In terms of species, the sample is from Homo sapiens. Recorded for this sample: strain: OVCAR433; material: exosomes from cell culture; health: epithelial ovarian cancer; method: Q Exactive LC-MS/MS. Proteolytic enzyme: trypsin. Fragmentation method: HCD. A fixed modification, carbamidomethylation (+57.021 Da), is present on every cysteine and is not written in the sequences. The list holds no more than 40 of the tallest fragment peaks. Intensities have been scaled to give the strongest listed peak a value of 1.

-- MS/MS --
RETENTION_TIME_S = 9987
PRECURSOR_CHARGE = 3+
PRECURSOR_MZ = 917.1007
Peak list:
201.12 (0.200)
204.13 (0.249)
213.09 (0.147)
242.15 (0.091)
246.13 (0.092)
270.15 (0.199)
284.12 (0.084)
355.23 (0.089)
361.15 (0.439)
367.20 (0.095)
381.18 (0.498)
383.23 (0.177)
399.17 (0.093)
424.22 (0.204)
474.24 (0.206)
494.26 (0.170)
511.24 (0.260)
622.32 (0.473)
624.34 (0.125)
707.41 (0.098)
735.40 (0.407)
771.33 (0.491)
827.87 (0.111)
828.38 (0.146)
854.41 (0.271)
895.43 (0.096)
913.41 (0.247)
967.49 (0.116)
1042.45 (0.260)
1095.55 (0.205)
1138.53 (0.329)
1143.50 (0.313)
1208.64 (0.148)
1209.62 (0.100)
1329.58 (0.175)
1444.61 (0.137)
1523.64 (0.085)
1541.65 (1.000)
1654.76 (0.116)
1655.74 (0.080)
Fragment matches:
y2: 204.13
y3: 367.20
y4: 424.22
y6: 624.34
y8: 913.41
y9: 1042.45
y10: 1143.50
y11: 1329.58
y12: 1444.61
y13: 1541.65
y13^2: 771.33
y14^2: 827.87
y20^2: 1138.53
b2: 201.12
b3: 361.15
b4: 474.24
b8: 854.41
b9: 967.49
b10: 1095.55
b11: 1208.64
y13-H2O: 1523.64
internal PD: 213.09
internal LQ: 242.15
internal PAD: 284.12
internal LQL: 355.23
internal PPAD: 381.18
internal PDW: 399.17
internal PPADL: 494.26
internal PPADLQ: 622.32
y14^2 iso1: 828.38
Candidate: TVCLPPADLQLPDWTECELSGYGK
Reliability: 99%
Modifications: only the fixed ones
Error: +1.0 ppm
Intensity explained: 82%
Observed mass: 2748.280 Da